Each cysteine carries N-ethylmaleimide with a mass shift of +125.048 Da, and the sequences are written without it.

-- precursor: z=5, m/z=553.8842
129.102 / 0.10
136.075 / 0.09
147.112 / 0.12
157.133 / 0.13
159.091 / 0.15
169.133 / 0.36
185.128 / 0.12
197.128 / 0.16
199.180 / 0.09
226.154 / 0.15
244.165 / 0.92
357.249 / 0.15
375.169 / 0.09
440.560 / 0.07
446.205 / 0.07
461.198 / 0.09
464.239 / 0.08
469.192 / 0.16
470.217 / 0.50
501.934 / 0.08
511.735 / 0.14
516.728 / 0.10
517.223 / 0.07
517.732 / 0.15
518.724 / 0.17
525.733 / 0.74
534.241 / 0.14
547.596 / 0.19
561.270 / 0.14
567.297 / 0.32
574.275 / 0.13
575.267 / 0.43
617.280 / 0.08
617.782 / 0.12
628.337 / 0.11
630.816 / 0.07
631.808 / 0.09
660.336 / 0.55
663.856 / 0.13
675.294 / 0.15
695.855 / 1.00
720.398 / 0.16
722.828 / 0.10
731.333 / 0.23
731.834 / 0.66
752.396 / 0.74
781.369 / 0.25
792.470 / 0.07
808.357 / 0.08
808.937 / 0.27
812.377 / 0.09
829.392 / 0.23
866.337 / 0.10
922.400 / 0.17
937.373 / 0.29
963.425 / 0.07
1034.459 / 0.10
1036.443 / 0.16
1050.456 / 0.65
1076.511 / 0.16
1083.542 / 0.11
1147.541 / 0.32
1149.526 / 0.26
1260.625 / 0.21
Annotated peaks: 129.10 y(1)-H2O+, 147.11 y(1)+, 157.13 a(2)+, 159.09 imm. W, 185.13 b(2)+, 226.15 y(2)-H2O+, 244.17 y(2)+, 357.25 y(3)+, 440.56 y(12)+++, 464.24 y(13)+++, 501.93 y(14)+++, 516.73 b(11)-H2O++, 517.22 b(11)-NH3++, 525.73 b(11)++, 567.30 y(11)++, 575.27 b(12)++, 628.34 y(12)-CH4SO++, 631.81 b(13)++, 660.34 y(12)++, 663.86 y(13)-CH4SO++, 695.86 y(13)++, 720.40 y(14)-CH4SO++, 752.40 y(14)++, 792.47 y(8)+, 808.36 b(8)+, 808.94 y(15)++, 922.40 b(10)+, 1050.46 b(11)+, 1149.53 b(12)+
Call: IAENHGADGGQVLIAWGM(+15.99)HGGHAIIPK
Est. probability: 99%
Modifications: oxidation on M18 | Elemental formula: C122H189N37O35S | Calculated mass: 2764.3868 Da | Error: -0.8 ppm | Protein match: Xylose reductase (FGENESH: predicted gene_11.74, A0A0K3CLY8) | Location: 235-261 | Organism: Rhodotorula toruloides | Precursor neutral mass: 2764.385 Da

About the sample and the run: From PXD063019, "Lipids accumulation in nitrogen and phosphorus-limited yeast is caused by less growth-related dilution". Species in the dataset: Yarrowia lipolytica and Rhodotorula toruloides. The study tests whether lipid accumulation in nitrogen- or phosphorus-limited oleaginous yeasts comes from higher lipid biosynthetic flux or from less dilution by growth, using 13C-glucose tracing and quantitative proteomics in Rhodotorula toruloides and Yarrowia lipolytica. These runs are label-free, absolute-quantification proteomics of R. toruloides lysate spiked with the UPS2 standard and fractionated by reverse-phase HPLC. Sample conditions: strain: IFO0880; material: cells; method: label-free data-dependent acquisition, Orbitrap Fusion Lumos. The peptides come from proteins digested with trypsin. Fragmentation method: HCD.